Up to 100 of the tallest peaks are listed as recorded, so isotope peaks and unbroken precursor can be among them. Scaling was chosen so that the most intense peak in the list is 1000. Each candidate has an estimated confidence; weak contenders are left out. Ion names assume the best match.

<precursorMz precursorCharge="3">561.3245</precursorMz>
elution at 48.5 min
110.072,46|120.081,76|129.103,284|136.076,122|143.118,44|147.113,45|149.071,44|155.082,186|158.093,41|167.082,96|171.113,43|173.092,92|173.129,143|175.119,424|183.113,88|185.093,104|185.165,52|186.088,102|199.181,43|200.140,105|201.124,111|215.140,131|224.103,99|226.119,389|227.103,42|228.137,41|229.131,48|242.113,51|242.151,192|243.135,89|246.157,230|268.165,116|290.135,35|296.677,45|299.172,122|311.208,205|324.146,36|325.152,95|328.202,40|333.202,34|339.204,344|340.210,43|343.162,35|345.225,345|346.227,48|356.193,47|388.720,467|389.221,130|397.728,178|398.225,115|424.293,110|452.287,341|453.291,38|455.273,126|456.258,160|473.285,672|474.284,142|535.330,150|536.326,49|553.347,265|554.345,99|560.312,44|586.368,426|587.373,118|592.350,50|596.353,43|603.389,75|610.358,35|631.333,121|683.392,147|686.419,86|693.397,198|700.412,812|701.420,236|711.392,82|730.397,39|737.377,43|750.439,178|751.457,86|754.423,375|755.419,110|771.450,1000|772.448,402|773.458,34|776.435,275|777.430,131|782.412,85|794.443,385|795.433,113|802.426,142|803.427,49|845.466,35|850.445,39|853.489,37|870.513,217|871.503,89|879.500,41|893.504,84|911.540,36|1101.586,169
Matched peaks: 175.12 y1 | 246.16 y2 | 345.23 y3 | 473.29 y4 | 586.37 y5 | 700.41 y6 | 771.45 y7 | 870.51 y8 | 155.08 b2 | 226.12 b3 | 339.20 b4 | 452.29 b5 | 610.36 b7 | 158.09 y1-NH3 | 229.13 y2-NH3 | 328.20 y3-NH3 | 455.27 y4-H2O | 456.26 y4-NH3 | 683.39 y6-NH3 | 754.42 y7-NH3 | 853.49 y8-NH3 | 535.33 b6-H2O | 592.35 b7-H2O | 693.40 b8-H2O | 794.44 b9-H2O | 893.50 b10-H2O | 311.21 a4 | 424.29 a5 | 143.12 VA-CO internal | 171.11 VA internal | 173.13 TV-CO internal | 183.11 TV-H2O internal | 186.09 AN internal | 200.14 NL-CO internal | 201.12 TV internal | 215.14 LT internal | 228.14 NL internal | 242.15 LQ internal | 299.17 ANL internal | 356.19 NLQ internal | 340.21 b4 13C | 346.23 y3 13C | 453.29 b5 13C | 474.28 y4 13C | 587.37 y5 13C | 701.42 y6 13C | 772.45 y7 13C | 773.46 y7 13C2
Sequences that fit:
1. PGALLTGTTVANLQVAR | 0.99
Calculated monoisotopic mass: 1680.9523 Da
Precursor mass error: -0.4 ppm
Cleavages seen: 13 of 16
From protein: E1A-binding protein p400 (EP400, Q96L91)
Protein positions: 2870-2886
Order not fixed by the main ion series: P1-G2, T6-G7

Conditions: Taxon: Homo sapiens. Proteolytic enzyme: trypsin. Which fragmentation method? HCD.